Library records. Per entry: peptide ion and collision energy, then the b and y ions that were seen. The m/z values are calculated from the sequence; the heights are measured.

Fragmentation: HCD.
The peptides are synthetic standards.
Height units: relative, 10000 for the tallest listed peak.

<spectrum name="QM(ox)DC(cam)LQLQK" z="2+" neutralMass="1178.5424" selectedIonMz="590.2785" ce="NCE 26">
<m_z>147.1128 275.1714 276.1013 388.2554 391.1282 395.2180 452.7315 516.3140 526.2492 551.1589 629.3981 664.2429 789.4287 792.3015 904.4557 1033.4441 1051.4911</m_z>
<I>6919 5244 1420 8955 3677 235 556 7412 569 239 4985 1373 3467 873 10000 439 872</I>
<label>"y1" "y2" "b2" "y3" "b3" "y6++" "y7++" "y4" "y8++" "b4" "y5" "b5" "y6" "b6" "y7" "b8" "y8"</label>
</spectrum>

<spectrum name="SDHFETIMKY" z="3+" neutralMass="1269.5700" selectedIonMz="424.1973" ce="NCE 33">
<m_z>182.0812 308.6217 310.1761 340.1252 441.2166 487.1936 554.3007 616.2361 655.3484 717.2839</m_z>
<I>5610 583 8188 10000 4978 3606 766 4058 430 2390</I>
<label>"y1" "b5++" "y2" "b3" "y3" "b4" "y4" "b5" "y5" "b6"</label>
</spectrum>

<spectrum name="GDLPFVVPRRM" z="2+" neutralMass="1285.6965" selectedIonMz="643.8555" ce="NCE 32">
<m_z>150.0583 173.0557 286.1397 383.1925 501.2893 557.8313 559.3133 757.4501 904.5186 1001.5713</m_z>
<I>124 117 144 151 2365 10000 359 163 260 681</I>
<label>"y1" "b2" "b3" "b4" "y8++" "y9++" "y4" "y6" "y7" "y8"</label>
</spectrum>

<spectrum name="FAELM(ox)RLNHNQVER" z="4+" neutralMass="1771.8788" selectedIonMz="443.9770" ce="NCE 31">
<m_z>175.1190 219.1128 304.1616 323.1694 348.1554 391.6988 403.2299 438.2228 439.2336 448.7203 475.9175 496.2551 505.2623 518.9317 531.2885 542.6107 564.7845 583.3129 645.3315 656.8306 713.3726 777.8939 782.3904 896.4333 1009.5174</m_z>
<I>2878 2600 1525 452 313 2120 3022 499 150 486 1705 201 320 5107 4473 10000 415 818 6343 1741 2588 671 796 389 175</I>
<label>"y1" "b2" "y2" "y5++" "b3" "y6++" "y3" "y10+++" "b7++" "y7++" "y11+++" "b8++" "y8++" "y12+++" "y4" "y13+++" "b9++" "y9++" "y5" "y10++" "y11++" "y12++" "y6" "y7" "y8"</label>
</spectrum>

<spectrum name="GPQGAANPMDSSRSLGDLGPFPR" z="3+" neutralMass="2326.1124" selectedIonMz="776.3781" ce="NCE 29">
<m_z>155.0815 283.1401 340.1616 411.1987 482.2358 596.2787 686.3984 694.8677 752.3812 817.9014 858.4468 866.4278 906.4207 923.4492 939.3989 958.9678 994.4863 1022.9971 1087.0264</m_z>
<I>2084 1221 704 828 666 569 2386 2080 513 425 521 7681 537 4153 593 5547 2433 10000 2932</I>
<label>"b2" "b3" "b4" "b5" "b6" "b7" "y6" "y13++" "y14++" "y15++" "y8" "y16++" "b19++" "y17++" "b10" "y18++" "y19++" "y20++" "y21++"</label>
</spectrum>

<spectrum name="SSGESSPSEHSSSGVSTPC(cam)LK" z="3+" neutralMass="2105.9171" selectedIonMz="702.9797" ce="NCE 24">
<m_z>147.1128 175.0713 232.0928 361.1354 448.1674 517.2803 535.1995 580.2285 623.7446 694.8274 701.7895 705.3600 786.8698 830.3858 861.4499 873.9018 938.4231 948.4819 966.9338 1122.5459 1960.8188</m_z>
<I>494 2856 837 2363 480 1453 432 461 423 1727 615 2834 6465 5190 635 10000 1586 368 7930 515 378</I>
<label>"y1" "b2" "b3" "b4" "b5" "y4" "b6" "b12++" "b13++" "y13++" "b15++" "y6" "y15++" "y16++" "y8" "y17++" "y18++" "y9" "y19++" "y11" "b20"</label>
</spectrum>

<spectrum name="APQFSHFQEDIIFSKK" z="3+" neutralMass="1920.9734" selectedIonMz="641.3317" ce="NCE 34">
<m_z>147.1128 169.0972 275.2078 297.1557 362.2398 408.1954 444.2242 472.2247 509.3082 594.2595 622.3923 627.8401 668.3151 696.3695 707.3435 735.4763 739.8856 813.4197 850.5033 877.4490 925.9754 979.5459 1107.6045 1187.5116 1254.6729</m_z>
<I>6240 10000 2457 756 3640 588 510 511 6528 1837 4409 742 909 3462 626 1836 2234 4380 2546 2302 1342 2812 2418 1183 2300</I>
<label>"y1" "b2" "y2" "b3" "y3" "b7++" "b4" "b8++" "y4" "b10++" "y5" "y10++" "b6" "y11++" "b12++" "y6" "y12++" "y13++" "y7" "y14++" "y15++" "y8" "y9" "b10" "y10"</label>
</spectrum>

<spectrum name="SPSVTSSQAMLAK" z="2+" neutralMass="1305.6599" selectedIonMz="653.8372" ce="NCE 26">
<m_z>147.1128 185.0921 218.1499 272.1241 331.2340 371.1925 374.7047 462.2745 468.7446 472.2402 518.2788 533.3116 559.2722 561.7948 610.3212 646.3043 661.3702 748.4022 774.3629 835.4342 845.4000 936.4819 976.4404 1035.5503 1089.5245 1122.5823 1160.5616 1219.6351</m_z>
<I>635 2812 1248 2111 840 1385 21 582 364 1031 69 542 188 161 3284 74 516 1594 190 3916 327 10000 378 1760 261 2859 129 60</I>
<label>"y1" "b2" "y2" "b3" "y3" "b4" "y7++" "y4" "y9++" "b5" "y10++" "y5" "b6" "y11++" "y12++" "b7" "y6" "y7" "b8" "y8" "b9" "y9" "b10" "y10" "b11" "y11" "b12" "y12"</label>
</spectrum>

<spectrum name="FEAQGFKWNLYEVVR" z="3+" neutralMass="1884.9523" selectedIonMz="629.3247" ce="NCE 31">
<m_z>175.1190 274.1874 277.1183 333.1845 348.1554 373.2558 476.2140 502.2984 603.8351 665.3617 705.8801 769.9094 778.4457 805.4279 869.9492 892.4887 1078.5680</m_z>
<I>1821 664 8281 515 1727 964 538 3542 1425 5615 3740 1936 1801 10000 1223 1932 2373</I>
<label>"y1" "y2" "b2" "y5++" "b3" "y3" "b4" "y4" "y9++" "y5" "y11++" "y12++" "y6" "y13++" "y14++" "y7" "y8"</label>
</spectrum>

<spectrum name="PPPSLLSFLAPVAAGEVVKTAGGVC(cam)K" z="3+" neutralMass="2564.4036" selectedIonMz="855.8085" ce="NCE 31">
<m_z>147.1128 195.1128 307.1435 379.1976 406.2119 410.7209 460.2551 463.2333 492.2816 509.7893 520.2548 574.3106 591.2919 602.8214 605.3657 638.3399 673.8585 692.3396 723.3927 771.9191 807.4376 820.4346 839.4662 863.9797 919.5030 937.5139 952.5502 981.0298 988.0668 1018.5714 1023.5853 1023.5873 1037.5719 1080.6068 1137.6300 1147.6140 1186.1564 1204.6354 1219.7085 1234.6827 1275.6726 1346.7097 1361.7827 1445.7781 1542.8308 1547.8468 1613.8679</m_z>
<I>1193 1650 4068 770 244 639 494 776 1428 1371 2055 932 1666 1736 2246 1723 2084 4222 552 7177 2669 4672 2765 1192 4740 818 3222 1667 316 1887 10000 10000 1036 228 443 951 3116 3730 1514 531 2413 1548 416 485 2317 452 537</I>
<label>"y1" "b2" "y2" "b4" "y3" "y8++" "y9++" "y4" "b5" "y10++" "y5" "y11++" "y6" "y12++" "b6" "y13++" "y14++" "y7" "y15++" "y16++" "y17++" "y8" "b8" "y18++" "y9" "y19++" "b9" "y20++" "b20++" "y10" "b21++" "b10" "y21++" "b23++" "y23++" "y11" "y24++" "y12" "b12" "y25++" "y13" "y14" "b14" "y15" "y16" "b16" "y17"</label>
</spectrum>

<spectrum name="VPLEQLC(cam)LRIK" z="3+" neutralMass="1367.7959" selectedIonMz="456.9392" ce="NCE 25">
<m_z>147.1128 197.1284 260.1969 265.1947 310.2125 345.2100 401.7520 416.2980 439.2551 465.7813 529.3820 530.3026 555.3104 567.3137 586.8446 611.8525 635.3710 680.3978 689.4127 802.4968 930.5554 1059.5979 1172.6820</m_z>
<I>168 470 79 15 53 121 97 202 58 371 387 1501 150 207 4062 59 10000 88 493 233 181 175 17</I>
<label>"y1" "b2" "y2" "y4++" "b3" "y5++" "y6++" "y3" "b4" "y7++" "y4" "y8++" "b9++" "b5" "y9++" "b10++" "y10++" "b6" "y5" "y6" "y7" "y8" "y9"</label>
</spectrum>

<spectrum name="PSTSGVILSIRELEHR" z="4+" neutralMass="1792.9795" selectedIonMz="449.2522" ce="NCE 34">
<m_z>175.1190 185.0921 286.1397 312.1779 347.1930 373.1718 384.8876 420.2278 430.1932 441.2205 476.7698 520.2858 529.2617 554.3045 566.3162 576.8278 633.3699 642.3457 683.3471 711.4148 754.9308 755.4298 955.5459</m_z>
<I>2290 373 393 2979 97 231 161 137 1136 162 711 8398 2842 354 581 10000 3569 915 469 339 196 301 128</I>
<label>"y1" "b2" "b3" "y2" "y8+++" "b4" "y9+++" "y6++" "b5" "y3" "y7++" "y8++" "b6" "y4" "y15+++" "y9++" "y10++" "b7" "y5" "y12++" "y13++" "b8" "b10"</label>
</spectrum>